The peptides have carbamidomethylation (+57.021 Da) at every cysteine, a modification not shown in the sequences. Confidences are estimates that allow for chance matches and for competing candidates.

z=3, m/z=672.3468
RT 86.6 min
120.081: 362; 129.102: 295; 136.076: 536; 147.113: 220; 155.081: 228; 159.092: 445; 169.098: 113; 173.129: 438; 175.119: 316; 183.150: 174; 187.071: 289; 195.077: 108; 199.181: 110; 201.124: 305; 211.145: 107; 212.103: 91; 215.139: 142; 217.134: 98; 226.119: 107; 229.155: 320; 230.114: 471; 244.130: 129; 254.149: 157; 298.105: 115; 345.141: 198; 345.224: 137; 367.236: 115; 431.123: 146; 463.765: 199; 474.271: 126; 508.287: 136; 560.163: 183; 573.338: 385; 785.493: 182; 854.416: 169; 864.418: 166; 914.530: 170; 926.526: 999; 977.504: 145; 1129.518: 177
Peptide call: TQDLWNSMIPMGRPGLAK
Posterior probability: 60%
Observed mass: 2014.019 Da
Identified fragments:
y1-H2O 129.102
y1 147.113
Imm-W 159.092
y2-NH3 201.124
b2-H2O 212.103
b2 230.114
b3 345.141
y9²⁺ 463.765
y9 926.526

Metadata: Sampled organism(s): Sporothrix sp. Extracellular vesicles were isolated from two sporotrichosis agents, Sporothrix brasiliensis and Sporothrix schenckii, grown on solid medium, and their protein cargo was characterised by label-free proteomics to find shared and species-specific components. Three biological replicates per species were run, mostly in technical duplicate. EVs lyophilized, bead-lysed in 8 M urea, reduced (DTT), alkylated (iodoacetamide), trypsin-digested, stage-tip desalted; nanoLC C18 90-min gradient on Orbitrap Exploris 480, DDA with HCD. For digestion, trypsin was used. Fragmentation by HCD; spectra measured on Orbitrap Exploris 480.